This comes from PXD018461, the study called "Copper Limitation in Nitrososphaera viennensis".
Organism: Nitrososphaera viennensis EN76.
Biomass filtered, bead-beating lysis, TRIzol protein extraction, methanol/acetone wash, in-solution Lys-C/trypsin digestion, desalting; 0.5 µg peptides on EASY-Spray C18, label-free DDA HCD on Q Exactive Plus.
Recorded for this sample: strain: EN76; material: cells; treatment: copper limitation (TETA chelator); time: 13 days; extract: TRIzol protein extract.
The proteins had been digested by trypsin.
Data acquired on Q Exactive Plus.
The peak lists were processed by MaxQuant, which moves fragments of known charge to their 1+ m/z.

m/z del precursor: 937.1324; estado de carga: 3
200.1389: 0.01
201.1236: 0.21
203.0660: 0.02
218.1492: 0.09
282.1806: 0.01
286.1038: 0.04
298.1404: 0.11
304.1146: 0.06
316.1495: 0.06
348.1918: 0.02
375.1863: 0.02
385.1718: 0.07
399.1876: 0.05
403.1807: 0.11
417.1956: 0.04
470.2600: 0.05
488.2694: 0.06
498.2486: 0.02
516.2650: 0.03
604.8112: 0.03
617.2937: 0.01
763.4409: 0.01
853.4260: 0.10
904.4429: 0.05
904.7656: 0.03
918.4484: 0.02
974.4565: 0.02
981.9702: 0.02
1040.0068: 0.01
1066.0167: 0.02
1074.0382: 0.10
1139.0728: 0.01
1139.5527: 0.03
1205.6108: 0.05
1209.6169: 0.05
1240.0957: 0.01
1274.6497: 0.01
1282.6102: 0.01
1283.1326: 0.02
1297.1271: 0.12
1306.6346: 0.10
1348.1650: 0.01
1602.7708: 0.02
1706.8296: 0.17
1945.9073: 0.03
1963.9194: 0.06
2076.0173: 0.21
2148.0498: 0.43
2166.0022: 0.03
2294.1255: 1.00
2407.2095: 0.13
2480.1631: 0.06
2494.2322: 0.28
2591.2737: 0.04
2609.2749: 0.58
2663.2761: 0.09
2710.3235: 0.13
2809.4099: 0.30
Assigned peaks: 200.14 is y2-H2O+, 201.12 is b2+, 203.07 is DS internal, 218.15 is y2+, 286.10 is TDS-H2O internal, 298.14 is b3-H2O+, 304.11 is TDS internal, 316.15 is b3+, 348.19 is SLF internal, 375.19 is a4+, 385.17 is b4-H2O+, 403.18 is b4+, 417.20 is TDSL internal, 488.27 is a5+, 498.25 is b5-H2O+, 516.27 is b5+, 604.81 is y10++, 763.44 is y7+, 853.43 is y14++, 981.97 is y16++, 1074.04 is y18++, 1139.07 is y19-NH3++, 1240.10 is b21++, 1306.63 is y11-NH3+, 1945.91 is y16-NH3+, 2076.02 is y17+, 2294.13 is y19+, 2407.21 is y20+, 2494.23 is y21+, 2591.27 is y22-H2O+, 2609.27 is y22+, 2663.28 is b23+, 2710.32 is y23+
Rank 1: VTDSLFALQEPREDC(cam)ERPAYTIAK [almost certain, 99%]
Elemental formula: C122H193N33O41S
Source protein: Phosphatase of the haloacid dehalogenase (HAD)-like hydrolase family (NVIE_012520, A0A060HJP6)
Taxon: Nitrososphaera viennensis
Neutral mass: 2808.375 Da
Order taken from the database: Q9-E10, P11-D14, C15-R17, P18-T21